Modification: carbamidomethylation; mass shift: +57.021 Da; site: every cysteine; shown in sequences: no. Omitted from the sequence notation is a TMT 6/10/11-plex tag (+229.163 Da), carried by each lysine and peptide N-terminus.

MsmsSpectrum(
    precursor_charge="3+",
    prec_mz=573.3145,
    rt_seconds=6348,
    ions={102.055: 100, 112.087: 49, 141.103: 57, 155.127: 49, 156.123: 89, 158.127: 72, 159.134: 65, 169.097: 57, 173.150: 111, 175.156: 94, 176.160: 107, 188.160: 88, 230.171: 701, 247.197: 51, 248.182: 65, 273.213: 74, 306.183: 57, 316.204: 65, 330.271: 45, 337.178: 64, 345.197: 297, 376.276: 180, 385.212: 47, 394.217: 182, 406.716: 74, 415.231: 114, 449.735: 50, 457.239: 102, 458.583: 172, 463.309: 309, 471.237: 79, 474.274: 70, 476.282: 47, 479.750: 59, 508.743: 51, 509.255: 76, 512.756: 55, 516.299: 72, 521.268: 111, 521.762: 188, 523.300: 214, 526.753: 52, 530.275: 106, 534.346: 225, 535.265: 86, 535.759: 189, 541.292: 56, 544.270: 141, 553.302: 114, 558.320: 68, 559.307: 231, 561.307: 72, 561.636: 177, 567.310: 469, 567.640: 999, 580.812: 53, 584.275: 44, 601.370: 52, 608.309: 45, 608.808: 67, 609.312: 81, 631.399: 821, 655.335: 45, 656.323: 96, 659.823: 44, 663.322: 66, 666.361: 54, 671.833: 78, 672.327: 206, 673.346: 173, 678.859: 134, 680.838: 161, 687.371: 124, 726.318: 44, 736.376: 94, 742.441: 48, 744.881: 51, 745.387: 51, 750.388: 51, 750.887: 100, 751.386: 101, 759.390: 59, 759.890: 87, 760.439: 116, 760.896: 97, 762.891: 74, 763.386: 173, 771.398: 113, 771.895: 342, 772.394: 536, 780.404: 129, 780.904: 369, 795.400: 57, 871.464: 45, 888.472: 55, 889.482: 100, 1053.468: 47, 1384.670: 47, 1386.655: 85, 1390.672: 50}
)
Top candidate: DGRDREEPASK, probability 99%
PTMs: only the fixed ones
Elemental formula: C65[13C]8H122N20[15N]2O25
Matched intensity: 51%
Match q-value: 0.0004
Protein match: Lupus La protein homolog (Ssb, P32067)
Precursor neutral mass: 1716.922 Da
Peak identities: 567.640 [precursor-NH3^3+], 631.399 [y4], 230.171 [tag ion], 567.310 [precursor-H2O^3+], 463.309 [y2], 345.197 [b1], 534.346 [y3], 523.300 [y7^2+], 535.759 [b7-NH3^2+], 376.276 [y1], 673.346 [b4], 458.583 [y10^3+], 544.270 [b7^2+], 678.859 [y10-NH3^2+], 687.371 [y10^2+], 760.439 [y5], 415.231 [b5^2+], 102.055 [imm E], 889.482 [y6], 656.323 [b4-NH3], 535.265 [b7-H2O^2+], 471.237 [b6-NH3^2+], 671.833 [b10^2+], 406.716 [b5-NH3^2+], 558.320 [b3], 663.322 [b10-NH3^2+], 316.204 [y4^2+], 337.178 [b4^2+], 479.750 [b6^2+], 169.097 [internal PA], 141.103 [internal PA-CO], 541.292 [b3-NH3], 580.812 [y8^2+], 112.087 [imm R-NH3], 655.335 [b4-H2O], 871.464 [y6-H2O]

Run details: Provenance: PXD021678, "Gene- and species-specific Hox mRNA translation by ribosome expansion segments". Organism(s): Mus musculus. Sample details: strain: C3H/10T1/2; material: cell lysate; extract: 4xS1m aptamer RNA pulldown, RNase A eluate. Protease used: trypsin. Acquisition details: instrument LTQ Orbitrap Elite, fragmentation HCD.